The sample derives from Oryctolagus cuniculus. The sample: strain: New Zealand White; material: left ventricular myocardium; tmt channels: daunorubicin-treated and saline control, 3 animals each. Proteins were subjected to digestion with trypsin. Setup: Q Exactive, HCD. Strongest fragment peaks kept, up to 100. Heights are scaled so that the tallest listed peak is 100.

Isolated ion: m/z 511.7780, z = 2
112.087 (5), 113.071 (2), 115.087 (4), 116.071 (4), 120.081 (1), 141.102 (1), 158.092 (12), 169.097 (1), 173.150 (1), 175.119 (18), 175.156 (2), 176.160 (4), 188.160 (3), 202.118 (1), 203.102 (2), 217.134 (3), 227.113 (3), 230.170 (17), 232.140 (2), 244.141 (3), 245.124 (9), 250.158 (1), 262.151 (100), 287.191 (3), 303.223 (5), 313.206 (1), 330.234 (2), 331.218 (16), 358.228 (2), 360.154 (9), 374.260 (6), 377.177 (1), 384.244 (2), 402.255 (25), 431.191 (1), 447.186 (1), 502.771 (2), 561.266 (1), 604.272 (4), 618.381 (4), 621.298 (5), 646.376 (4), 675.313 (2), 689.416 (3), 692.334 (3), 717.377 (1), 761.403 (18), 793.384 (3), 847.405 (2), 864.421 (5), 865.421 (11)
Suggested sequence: [TMT6plex]-TAPFDSR
Assignment confidence: 0.99
Lower-ranked matches: none
PTMs: a TMT 6/10/11-plex tag on the N-terminus
Error: +1.9 ppm
Share of listed intensity explained: 80%
Neutral mass: 1021.541 Da
Marked peaks: y(2) 262.151 | b(2) 402.255 | y(1) 175.119 | b(5) 761.403 | whole tag 230.170 | b(1) 331.218 | y(1)-NH3 158.092 | y(2)-NH3 245.124 | y(3)-NH3 360.154 | a(2) 374.260 | R-NH3 immonium 112.087 | a(1) 303.223 | y(5) 621.298 | b(4) 646.376 | y(5)-NH3 604.272 | a(4) 618.381 | y(6) 692.334 | y(2)-H2O 244.141 | b(2)-H2O 384.244 | precursor-H2O++ 502.771 | y(6)-NH3 675.313 | AP internal 169.097 | APFD internal 431.191 | PFDS internal 447.186 | F immonium 120.081 | y(3) 377.177 | AP-CO internal 141.102